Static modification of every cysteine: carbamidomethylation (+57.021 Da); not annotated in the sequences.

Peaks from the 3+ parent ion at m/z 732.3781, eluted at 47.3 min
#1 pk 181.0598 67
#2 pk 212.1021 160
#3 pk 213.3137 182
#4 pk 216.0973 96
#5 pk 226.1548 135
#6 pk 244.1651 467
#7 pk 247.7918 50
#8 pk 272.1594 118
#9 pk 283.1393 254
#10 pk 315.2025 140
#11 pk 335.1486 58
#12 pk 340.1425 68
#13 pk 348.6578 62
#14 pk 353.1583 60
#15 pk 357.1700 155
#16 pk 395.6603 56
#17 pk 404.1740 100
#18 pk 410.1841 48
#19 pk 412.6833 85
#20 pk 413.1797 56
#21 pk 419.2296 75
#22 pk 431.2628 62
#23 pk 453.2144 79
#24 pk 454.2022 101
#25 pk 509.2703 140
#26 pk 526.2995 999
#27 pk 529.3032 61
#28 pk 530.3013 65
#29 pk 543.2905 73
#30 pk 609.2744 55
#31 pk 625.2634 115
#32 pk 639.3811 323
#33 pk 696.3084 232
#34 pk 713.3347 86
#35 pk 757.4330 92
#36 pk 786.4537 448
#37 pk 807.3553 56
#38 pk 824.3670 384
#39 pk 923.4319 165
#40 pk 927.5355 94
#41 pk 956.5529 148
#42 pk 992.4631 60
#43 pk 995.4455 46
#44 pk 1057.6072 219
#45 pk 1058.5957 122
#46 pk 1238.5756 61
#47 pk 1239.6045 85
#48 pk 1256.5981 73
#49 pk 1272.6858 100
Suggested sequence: SQHTGNAQVSQTK(+42.01)FLPNAPK (prob. 0.99)
Mods: acetylation on K13 | Formula: C95H151N29O31 | Calculated mass: 2194.1131 Da | Intensity explained: 78% | Bond coverage: 14 of 19 | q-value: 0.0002 | Protein: ATP-dependent RNA helicase DDX1 (Ddx1, Q91VR5) | Residues: 269-288 | Protein's organism: Mus musculus
Interpreted peaks:
244.17,y2
315.20,y3
526.30,y5
639.38,y6
786.45,y7
956.55,y8
1057.61,y9
529.30,y9 2+
1272.69,y11
216.10,b2
353.16,b3
454.20,b4
625.26,b6
696.31,b7
348.66,b7 2+
824.37,b8
412.68,b8 2+
923.43,b9
226.15,y2-H2O
509.27,y5-NH3
335.15,b3-H2O
340.14,b7-NH3 2+
404.17,b8-NH3 2+
453.21,b9-H2O 2+
992.46,b10-H2O
212.10,PN internal
272.16,TK(+42.01) internal
283.14,PNA internal
419.23,TK(+42.01)F internal
431.26,K(+42.01)FL internal

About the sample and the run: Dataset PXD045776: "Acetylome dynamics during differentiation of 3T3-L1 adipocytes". The specimen is from Mus musculus. The sample: strain: 3T3-L1; material: differentiating adipocyte cells; extract: acetyl-lysine peptide immunoaffinity enrichment. The protease here was trypsin. Run on Q Exactive HF.